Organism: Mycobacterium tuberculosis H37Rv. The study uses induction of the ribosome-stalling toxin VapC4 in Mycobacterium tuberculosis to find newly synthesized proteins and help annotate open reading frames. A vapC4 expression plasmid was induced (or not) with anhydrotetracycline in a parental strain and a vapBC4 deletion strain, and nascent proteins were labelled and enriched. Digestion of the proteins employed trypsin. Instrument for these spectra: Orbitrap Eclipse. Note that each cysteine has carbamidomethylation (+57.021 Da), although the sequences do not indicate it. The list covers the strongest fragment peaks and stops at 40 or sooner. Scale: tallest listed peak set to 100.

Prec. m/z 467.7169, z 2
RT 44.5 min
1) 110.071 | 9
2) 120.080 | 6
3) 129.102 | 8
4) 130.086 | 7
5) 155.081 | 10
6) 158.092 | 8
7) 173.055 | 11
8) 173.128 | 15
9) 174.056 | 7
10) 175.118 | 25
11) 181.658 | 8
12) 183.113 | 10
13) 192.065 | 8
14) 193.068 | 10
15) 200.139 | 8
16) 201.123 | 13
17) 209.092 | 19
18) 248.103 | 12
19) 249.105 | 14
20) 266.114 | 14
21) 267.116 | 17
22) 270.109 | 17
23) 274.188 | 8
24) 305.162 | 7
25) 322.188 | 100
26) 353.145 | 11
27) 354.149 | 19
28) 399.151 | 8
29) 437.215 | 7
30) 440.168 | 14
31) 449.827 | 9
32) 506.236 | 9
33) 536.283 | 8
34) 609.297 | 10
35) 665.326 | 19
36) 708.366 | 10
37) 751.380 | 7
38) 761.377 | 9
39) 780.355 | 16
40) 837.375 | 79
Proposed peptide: PGDEVDFR
Confidence in the match: very high, 99%
Mods: none | Calculated mass: 933.4192 Da | Precursor mass error: +0.0 ppm | Intensity explained: 53% | Bond coverage: 7 of 7 | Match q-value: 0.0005 | Protein match: Probable fatty acid synthase Fas (Fatty acid synthetase) (fas, P95029) | Observed mass: 933.419 Da | Order not fixed by the main ion series: none
Fragment annotation: 175.118 is y1; 322.188 is y2; 437.215 is y3; 536.283 is y4; 665.326 is y5; 780.355 is y6; 837.375 is y7; 155.081 is b2; 270.109 is b3; 399.151 is b4; 158.092 is y1-NH3; 305.162 is y2-NH3; 173.055 is internal GD; 120.080 is Imm-F